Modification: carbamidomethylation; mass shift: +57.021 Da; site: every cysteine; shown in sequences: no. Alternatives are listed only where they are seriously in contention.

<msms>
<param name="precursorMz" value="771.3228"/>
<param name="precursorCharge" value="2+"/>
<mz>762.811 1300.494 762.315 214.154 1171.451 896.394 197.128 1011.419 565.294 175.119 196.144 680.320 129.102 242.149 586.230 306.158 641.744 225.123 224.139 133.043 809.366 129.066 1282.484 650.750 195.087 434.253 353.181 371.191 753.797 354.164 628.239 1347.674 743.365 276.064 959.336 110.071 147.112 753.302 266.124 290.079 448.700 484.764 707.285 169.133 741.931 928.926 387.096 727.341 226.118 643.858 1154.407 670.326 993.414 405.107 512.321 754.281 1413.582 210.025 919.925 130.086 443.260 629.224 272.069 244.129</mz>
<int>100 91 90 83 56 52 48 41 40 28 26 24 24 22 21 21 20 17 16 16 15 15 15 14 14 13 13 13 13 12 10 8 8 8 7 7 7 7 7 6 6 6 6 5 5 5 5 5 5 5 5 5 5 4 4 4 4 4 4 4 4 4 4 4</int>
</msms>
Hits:
1. QIECDSEDMKMR, probability 0.99
Precursor mass error: -0.6 ppm; Bond coverage: 11 of 11; Organism: Mus musculus; Precursor neutral mass: 1540.631 Da; Order taken from the database: none
Fragment ions: y1 +R 175.119, y2 +M 306.158, y3 +K 434.253, y4 +M 565.294, y5 +D 680.320, y6 +E 809.366, y7 +S 896.394, y7 2+ 448.700, y8 +D 1011.419, y9 +C 1171.451, y9 2+ 586.230, y10 +E 1300.494, y10 2+ 650.750, y11 +I 1413.582, b2 +QI 242.149, b3 +E 371.191, y8-H2O 993.414, y10-H2O 1282.484, y10-H2O 2+ 641.744, b2-H2O 224.139, b2-NH3 225.123, b3-H2O 353.181, b3-NH3 354.164, b5-H2O 628.239, b5-NH3 629.224, b8-H2O 959.336, a2 214.154, precursor-H2O 2+ 762.315, precursor-NH3 2+ 762.811, int EC-H2O 272.069, int CD 276.064, int EC 290.079, int ECD-H2O 387.096, int ECD 405.107, immonium C(cam) 133.043

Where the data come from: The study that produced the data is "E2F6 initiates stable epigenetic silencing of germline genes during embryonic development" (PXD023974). Sample source (organism): Mus musculus. The sample: strain: E14TG2a embryonic stem cells; material: nuclear extract; genotype: 3xHA-E2F6 expressing; treatment: anti-HA immunoprecipitation. Spectrometer: Q Exactive Plus.